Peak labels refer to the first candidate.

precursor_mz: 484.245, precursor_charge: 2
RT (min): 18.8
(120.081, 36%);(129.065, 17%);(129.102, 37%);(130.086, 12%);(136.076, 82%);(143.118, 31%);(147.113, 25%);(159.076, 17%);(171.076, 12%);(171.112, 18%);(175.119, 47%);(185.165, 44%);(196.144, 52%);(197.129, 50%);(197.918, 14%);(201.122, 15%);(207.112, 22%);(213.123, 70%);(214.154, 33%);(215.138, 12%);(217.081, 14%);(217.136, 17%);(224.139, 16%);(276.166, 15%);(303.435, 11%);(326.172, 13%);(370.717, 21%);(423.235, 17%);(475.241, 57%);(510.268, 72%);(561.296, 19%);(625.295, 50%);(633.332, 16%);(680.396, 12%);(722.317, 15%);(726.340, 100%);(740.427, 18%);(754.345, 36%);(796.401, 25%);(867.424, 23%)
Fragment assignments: 175.119 y1 +R, 276.166 y2 +T, 423.235 y3 +F, 510.268 y4 +S, 625.295 y5 +D, 726.340 y6 +T, 224.139 b2-H2O, 326.172 b3-NH3, 214.154 a2, 475.241 precursor-H2O²⁺, 120.081 imm F
ID: QITDSFTR
Certainty: 99%
Mods: none
Theoretical neutral mass: 966.4771 Da
Bonds covered: 6 of 7
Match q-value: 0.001
From protein: Actin-7 (ACT7, A0A2B4RPI6)
Species: Stylophora pistillata
Measured neutral mass: 966.475 Da
Order not fixed by the main ion series: Q1-I2

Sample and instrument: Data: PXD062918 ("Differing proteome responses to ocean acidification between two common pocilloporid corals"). Source species: Stylophora pistillata. Sample details: material: whole body tissue; treatment: seawater pCO2 ~480 ppm (control); time: 62 days; medium: seawater at 28 C; method: Q Exactive HF, label-free. Digestion: trypsin. Peptides were fragmented with HCD.